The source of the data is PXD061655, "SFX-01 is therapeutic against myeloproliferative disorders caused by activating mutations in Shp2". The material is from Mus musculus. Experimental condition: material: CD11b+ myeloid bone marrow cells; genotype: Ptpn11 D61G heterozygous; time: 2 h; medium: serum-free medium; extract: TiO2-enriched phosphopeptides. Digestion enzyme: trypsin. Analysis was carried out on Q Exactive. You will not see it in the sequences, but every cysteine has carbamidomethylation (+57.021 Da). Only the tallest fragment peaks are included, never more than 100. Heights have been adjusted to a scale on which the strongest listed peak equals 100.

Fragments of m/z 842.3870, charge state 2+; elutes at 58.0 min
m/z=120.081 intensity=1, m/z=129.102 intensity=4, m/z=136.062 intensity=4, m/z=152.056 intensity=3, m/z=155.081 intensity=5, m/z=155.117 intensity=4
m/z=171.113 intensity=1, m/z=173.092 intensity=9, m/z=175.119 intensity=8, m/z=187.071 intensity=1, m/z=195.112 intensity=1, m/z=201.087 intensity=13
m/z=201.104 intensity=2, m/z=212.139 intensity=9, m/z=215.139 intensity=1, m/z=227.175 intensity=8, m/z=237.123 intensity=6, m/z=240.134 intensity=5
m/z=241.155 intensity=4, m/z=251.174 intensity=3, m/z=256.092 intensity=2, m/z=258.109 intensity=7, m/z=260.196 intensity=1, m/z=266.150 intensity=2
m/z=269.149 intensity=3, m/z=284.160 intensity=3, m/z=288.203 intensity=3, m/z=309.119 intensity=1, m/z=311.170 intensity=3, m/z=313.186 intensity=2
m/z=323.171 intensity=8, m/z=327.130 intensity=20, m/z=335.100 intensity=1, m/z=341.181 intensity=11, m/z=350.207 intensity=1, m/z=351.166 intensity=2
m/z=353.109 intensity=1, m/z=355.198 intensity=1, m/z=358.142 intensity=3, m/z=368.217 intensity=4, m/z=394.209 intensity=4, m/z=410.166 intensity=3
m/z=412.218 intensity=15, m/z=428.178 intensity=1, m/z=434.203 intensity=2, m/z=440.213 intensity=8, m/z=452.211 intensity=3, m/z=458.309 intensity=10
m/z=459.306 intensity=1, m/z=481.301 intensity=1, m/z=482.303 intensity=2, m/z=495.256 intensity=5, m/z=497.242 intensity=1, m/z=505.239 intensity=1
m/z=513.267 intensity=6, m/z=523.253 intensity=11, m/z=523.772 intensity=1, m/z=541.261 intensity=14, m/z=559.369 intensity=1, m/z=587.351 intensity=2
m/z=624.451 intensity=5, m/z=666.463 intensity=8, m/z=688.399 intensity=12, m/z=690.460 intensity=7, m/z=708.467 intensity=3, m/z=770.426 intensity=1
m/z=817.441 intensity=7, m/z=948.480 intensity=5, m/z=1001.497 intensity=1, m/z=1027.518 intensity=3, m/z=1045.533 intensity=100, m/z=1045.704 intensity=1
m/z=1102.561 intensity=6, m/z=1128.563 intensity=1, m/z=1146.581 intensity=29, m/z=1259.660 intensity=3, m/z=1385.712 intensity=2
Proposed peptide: AEGS(+79.97)ITPMETEGLLR, probability 0.99
Elemental formula: C67H115N18O28PS; Error: +0.5 ppm; Species: Mus musculus; Precursor neutral mass: 1682.759 Da
Identified fragments:
internal GL	171.113
a2	173.092
y1	175.119
internal EG	187.071
b2	201.087
internal IT	215.139
internal LL	227.175
b3	258.109
y2	288.203
b4-H3PO4	327.130
internal PME	358.142
b5-H3PO4	440.213
y4	458.309
b6-H3PO4	541.261
y5	587.351
y6	688.399
y7	817.441
y8	948.480
y9-H2O	1027.518
y9	1045.533
y10-H2O	1128.563
y10	1146.581
y11	1259.660
y13-H3PO4	1385.712